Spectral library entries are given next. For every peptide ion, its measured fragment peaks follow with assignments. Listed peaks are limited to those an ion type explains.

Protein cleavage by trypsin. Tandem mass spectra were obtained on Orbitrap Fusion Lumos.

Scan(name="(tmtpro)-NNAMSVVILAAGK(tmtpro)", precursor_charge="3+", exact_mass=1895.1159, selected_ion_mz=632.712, msms=[
    (451.3189,79,"y1"),
    (508.3416,100,"y2"),
    (579.3769,86,"y3"),
    (604.3348,69,"b3"),
    (650.4123,92,"y4"),
    (735.3764,22,"b4"),
    (763.4989,37,"y5"),
    (804.3978,61,"b5-H2O"),
    (822.4072,25,"b5"),
    (921.4806,44,"b6"),
    (1020.5501,62,"b7")
])
Assignment confidence: 99%

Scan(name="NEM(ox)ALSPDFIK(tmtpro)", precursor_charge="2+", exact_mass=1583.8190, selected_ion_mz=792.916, msms=[
    (244.0926,23,"b2"),
    (305.2147,25,"cleaved tag"),
    (327.1308,15,"b3-CH4SO"),
    (332.1623,16,"int M(ox)AL"),
    (360.1544,13,"int PDF"),
    (373.1191,17,"b3-H2O"),
    (391.1280,94,"b3"),
    (434.1714,11,"a4"),
    (444.1556,9,"b4-H2O"),
    (451.3203,90,"y1"),
    (462.1650,39,"b4"),
    (564.4047,23,"y2"),
    (575.2510,12,"b5"),
    (598.2800,13,"b6-CH4SO"),
    (711.4705,30,"y3"),
    (826.5054,10,"y4"),
    (923.5514,97,"y5"),
    (924.5522,100,"y5 isotope"),
    (1010.5841,39,"y6")
])
Assignment confidence: 99%

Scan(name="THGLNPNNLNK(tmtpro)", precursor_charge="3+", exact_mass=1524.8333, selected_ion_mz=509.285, msms=[
    (195.0873,11,"int HG"),
    (211.1188,5,"a2"),
    (212.1029,15,"int NP"),
    (239.1137,36,"b2"),
    (285.1552,2,"int GLN"),
    (296.1350,19,"b3"),
    (305.2144,23,"cleaved tag"),
    (326.1464,11,"int NPN"),
    (381.2243,9,"a4"),
    (409.2190,17,"b4"),
    (416.1912,8,"b8-NH3++"),
    (422.2122,13,"int HGLN"),
    (424.7039,10,"b8++"),
    (451.3201,53,"y1"),
    (495.2666,12,"a5"),
    (505.2517,5,"b5-H2O"),
    (506.2344,11,"b5-NH3"),
    (523.2618,91,"b5"),
    (547.3515,6,"y2-H2O"),
    (548.3360,17,"y2-NH3"),
    (565.3630,100,"y2"),
    (620.3146,2,"b6"),
    (661.4262,2,"y3-NH3"),
    (678.4463,13,"y3"),
    (734.3584,14,"b7"),
    (775.4616,4,"y4-NH3"),
    (792.4929,4,"y4"),
    (820.4070,2,"a8"),
    (830.3868,2,"b8-H2O"),
    (831.3717,9,"b8-NH3"),
    (848.3990,22,"b8")
])
Assignment confidence: 99%